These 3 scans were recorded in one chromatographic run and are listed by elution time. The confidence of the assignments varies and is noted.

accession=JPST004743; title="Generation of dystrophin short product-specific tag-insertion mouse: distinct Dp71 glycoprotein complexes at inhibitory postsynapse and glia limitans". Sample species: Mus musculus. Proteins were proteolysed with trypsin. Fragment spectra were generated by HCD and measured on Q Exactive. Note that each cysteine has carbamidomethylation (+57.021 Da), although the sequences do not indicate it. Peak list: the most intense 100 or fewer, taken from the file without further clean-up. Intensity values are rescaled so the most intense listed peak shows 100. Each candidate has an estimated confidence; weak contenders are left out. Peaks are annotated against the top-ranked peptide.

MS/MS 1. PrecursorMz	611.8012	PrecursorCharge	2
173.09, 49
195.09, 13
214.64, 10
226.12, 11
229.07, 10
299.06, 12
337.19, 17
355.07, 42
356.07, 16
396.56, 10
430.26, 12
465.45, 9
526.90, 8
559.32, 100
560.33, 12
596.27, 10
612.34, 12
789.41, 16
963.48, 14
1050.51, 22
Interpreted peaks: 559.32 is y5 | 789.41 is y7 +TE | 963.48 is y9 +SS | 1050.51 is y10 +S | 173.09 is b2 +TA | 560.33 is y5 iso1
Call: TASSSTEPSVSR[+14.0157]
Estimated probability: 0.35
Runners-up: none in contention

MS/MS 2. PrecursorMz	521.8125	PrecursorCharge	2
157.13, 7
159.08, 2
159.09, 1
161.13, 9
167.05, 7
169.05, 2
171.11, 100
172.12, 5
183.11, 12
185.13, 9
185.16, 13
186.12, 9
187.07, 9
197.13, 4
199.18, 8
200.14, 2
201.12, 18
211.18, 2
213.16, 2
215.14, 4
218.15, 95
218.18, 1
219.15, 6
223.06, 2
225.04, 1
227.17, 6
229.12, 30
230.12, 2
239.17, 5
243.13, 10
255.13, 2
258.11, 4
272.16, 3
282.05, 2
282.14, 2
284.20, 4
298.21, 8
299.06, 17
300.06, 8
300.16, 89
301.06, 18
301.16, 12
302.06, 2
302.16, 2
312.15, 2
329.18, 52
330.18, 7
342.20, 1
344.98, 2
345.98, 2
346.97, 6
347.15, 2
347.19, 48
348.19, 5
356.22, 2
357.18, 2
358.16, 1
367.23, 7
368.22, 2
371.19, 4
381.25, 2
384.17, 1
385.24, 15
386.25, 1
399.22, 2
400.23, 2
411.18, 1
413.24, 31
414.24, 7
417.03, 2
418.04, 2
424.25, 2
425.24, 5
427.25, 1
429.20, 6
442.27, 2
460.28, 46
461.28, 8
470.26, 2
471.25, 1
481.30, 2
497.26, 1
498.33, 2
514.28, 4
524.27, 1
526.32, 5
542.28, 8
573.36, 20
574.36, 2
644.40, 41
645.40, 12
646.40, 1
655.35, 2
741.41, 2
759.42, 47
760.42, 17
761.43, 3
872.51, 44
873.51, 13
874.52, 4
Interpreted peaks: no assignments
Call: unassigned

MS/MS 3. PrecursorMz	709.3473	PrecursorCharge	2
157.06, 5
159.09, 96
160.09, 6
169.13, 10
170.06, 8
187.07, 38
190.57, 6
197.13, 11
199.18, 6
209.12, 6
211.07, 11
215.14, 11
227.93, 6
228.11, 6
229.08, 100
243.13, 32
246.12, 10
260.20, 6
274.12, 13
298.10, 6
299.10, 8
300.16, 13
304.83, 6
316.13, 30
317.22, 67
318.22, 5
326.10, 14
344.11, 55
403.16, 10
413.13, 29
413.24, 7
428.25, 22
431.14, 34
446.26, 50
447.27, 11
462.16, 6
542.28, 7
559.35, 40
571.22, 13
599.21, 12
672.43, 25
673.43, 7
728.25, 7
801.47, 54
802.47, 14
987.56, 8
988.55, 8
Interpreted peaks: 260.20 is y2 +LK | 317.22 is y3 +G | 446.26 is y4 +E | 559.35 is y5 +I | 672.43 is y6 +I | 801.47 is y7 +E | 987.56 is y8 +W | 229.08 is b2 +[+27.9949]-EA | 344.11 is b3 +D | 431.14 is b4 +S | 428.25 is y4-H2O | 211.07 is b2-H2O | 326.10 is b3-H2O | 413.13 is b4-H2O | 599.21 is b5-H2O | 728.25 is b6-H2O | 187.07 is internal AD | 215.14 is internal EI-CO | 243.13 is internal EI | 246.12 is internal SW-CO | 274.12 is internal SW | 300.16 is internal IEG | 316.13 is internal WE | 403.16 is internal SWE | 413.24 is internal IIEG | 159.09 is immonium W | 160.09 is immonium W iso1 | 318.22 is y3 iso1 | 447.27 is y4 iso1 | 673.43 is y6 iso1 | 802.47 is y7 iso1 | 988.55 is y8 iso1
Call: [+27.9949]-EADSWEIIEGLK
Estimated probability: 0.85
Runners-up: none in contention